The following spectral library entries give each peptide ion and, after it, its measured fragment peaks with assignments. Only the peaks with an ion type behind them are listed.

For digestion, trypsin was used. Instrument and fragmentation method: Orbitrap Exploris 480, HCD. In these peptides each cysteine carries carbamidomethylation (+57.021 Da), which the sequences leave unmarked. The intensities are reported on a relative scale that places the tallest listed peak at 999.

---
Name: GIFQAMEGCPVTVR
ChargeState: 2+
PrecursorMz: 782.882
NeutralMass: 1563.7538
msms:
  120.08: 999  # F immonium
  1119.53: 814  # y10
  1048.49: 807  # y9
  788.41: 735  # y7
  917.45: 641  # y8
  276.13: 535  # int(FQ)
  571.36: 415  # y5
  175.12: 212  # y1
  143.12: 207  # a2
  375.23: 173  # y3
  1247.59: 165  # y11
  347.17: 161  # int(FQA)
  731.39: 159  # y6
  171.11: 125  # b2
  517.28: 111  # b5
  318.18: 110  # b3
  615.29: 99  # y11-18^2+
  1230.56: 79  # y11-17
  200.10: 76  # int(QA)
  101.07: 75  # Q immonium
  500.25: 70  # b5-17
  274.19: 64  # y2
  489.28: 59  # a5
  1394.65: 48  # y12
  389.22: 42  # int(IFQ)
  899.44: 41  # y8-18
  648.32: 40  # b6
  172.11: 40  # int(QA-28)
Probability: 99%

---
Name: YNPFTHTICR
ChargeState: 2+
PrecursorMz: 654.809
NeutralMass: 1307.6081
msms:
  516.26: 999  # y8^2+
  1031.51: 494  # y8
  136.08: 406  # Y immonium
  787.39: 321  # y6
  278.11: 275  # b2
  507.25: 233  # y8-18^2+
  261.09: 210  # b2-17
  686.34: 208  # y5
  549.28: 141  # y4
  217.13: 129  # int(PF-28)
  934.46: 114  # y7
  573.28: 102  # y9^2+
  394.20: 95  # y6^2+
  245.13: 93  # int(PF)
  646.30: 78  # prec-17^2+
  175.12: 70  # y1
  250.12: 65  # a2
  346.18: 61  # int(PFT)
  467.73: 56  # y7^2+
  448.23: 48  # y3
  564.77: 47  # y9-17^2+
  385.19: 44  # y6-18^2+
  335.15: 38  # y2
  645.81: 33  # prec-18^2+
  343.67: 27  # y5^2+
  564.28: 25  # y9-18^2+
Probability: 99%